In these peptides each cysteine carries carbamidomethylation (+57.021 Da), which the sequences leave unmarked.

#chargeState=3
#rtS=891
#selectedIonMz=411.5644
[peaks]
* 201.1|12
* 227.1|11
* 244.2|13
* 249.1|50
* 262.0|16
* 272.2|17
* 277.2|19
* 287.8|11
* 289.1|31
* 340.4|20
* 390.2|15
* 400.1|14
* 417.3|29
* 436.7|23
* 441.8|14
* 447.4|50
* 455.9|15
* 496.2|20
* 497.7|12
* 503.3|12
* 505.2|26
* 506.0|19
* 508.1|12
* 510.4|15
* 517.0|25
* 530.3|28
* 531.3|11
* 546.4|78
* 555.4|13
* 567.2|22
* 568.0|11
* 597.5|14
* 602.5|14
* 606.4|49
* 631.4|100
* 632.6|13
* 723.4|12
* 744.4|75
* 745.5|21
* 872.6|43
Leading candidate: VTCKLTIQNR
Confidence: firm
PTMs: only the fixed ones
Molecular formula: C51H93N17O16S
Calculated mass: 1231.6707 Da
Backbone bonds with an ion: 8 of 9
Source protein: Large ribosomal subunit protein uL11 (rpl-12, P61866)
Protein positions: 58-67
Protein's organism: Caenorhabditis elegans
Neutral mass: 1231.671 Da
Order not shown by the fragments: N9-R10
Fragment assignments:
y5	631.4
y6	744.4
y7	872.6
y2	289.1
y3	417.3
y4	530.3
y8++	517.0
y7++	436.7
y9++	567.2
y6 isotope	745.5
y2-NH3	272.2
b5	602.5
b2	201.1
y4 isotope	531.3

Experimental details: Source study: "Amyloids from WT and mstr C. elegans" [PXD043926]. The material is from Caenorhabditis elegans. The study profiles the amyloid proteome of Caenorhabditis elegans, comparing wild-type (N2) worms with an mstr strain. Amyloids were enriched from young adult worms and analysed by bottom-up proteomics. The sample: strain: N2; genotype: wild type; material: whole worms; time: young adult; extract: amyloid enrichment (water-recovered, NaCl-precipitated insoluble fraction). Proteolysis was carried out with trypsin. The peptide ions were fragmented by HCD; the mass spectrometer was Orbitrap Fusion Lumos. Fragment tolerance: 0.5 m/z.